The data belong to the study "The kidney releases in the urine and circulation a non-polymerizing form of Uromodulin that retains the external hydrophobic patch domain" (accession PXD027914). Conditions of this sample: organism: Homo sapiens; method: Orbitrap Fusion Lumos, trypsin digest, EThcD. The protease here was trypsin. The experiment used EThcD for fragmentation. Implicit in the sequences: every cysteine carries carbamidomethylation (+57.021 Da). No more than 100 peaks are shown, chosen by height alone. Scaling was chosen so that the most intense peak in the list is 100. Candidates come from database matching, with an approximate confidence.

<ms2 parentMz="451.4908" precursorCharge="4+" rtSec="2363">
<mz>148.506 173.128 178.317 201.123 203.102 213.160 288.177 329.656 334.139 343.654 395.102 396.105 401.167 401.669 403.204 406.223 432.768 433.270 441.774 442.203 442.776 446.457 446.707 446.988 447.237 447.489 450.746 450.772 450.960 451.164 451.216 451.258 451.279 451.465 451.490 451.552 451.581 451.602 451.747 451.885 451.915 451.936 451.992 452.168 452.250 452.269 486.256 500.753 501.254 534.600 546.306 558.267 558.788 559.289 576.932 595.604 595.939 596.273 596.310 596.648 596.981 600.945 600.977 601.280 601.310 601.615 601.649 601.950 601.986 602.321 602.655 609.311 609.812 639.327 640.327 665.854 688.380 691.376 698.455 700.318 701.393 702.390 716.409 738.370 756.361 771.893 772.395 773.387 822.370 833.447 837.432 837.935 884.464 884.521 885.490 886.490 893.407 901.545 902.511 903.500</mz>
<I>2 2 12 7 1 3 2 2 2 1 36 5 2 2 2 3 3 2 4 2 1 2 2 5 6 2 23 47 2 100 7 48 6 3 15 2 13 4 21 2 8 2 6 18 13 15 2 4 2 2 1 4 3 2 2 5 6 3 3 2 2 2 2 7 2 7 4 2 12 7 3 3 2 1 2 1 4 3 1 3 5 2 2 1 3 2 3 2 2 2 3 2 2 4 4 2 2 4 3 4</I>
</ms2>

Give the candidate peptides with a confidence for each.
SRTQLTEEIFDHAKK, 99%

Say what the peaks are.
451.490 p^4+, 447.237 p-NH3^4+, 446.988 p-H2O^4+, 601.649 p^3+, 609.311 y10^2+, 756.361 b13-NH3^2+, 558.788 y9^2+, 772.395 z13^2+, 837.432 c14^2+, 773.387 c13^2+, 771.893 y13-NH3^2+, 837.935 c14^2+ isotope, 609.812 y10^2+ isotope, 486.256 z8^2+, 833.447 c7, 447.489 p-NH3^4+ isotope, 559.289 y9^2+ isotope, 665.854 y11^2+

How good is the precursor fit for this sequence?
We calculate m/z 451.4903, so the error is +1.0 ppm.

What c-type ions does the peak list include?
c7, c13 and c14.

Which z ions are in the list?
z8 and z13.

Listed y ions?
y9, y10 and y11.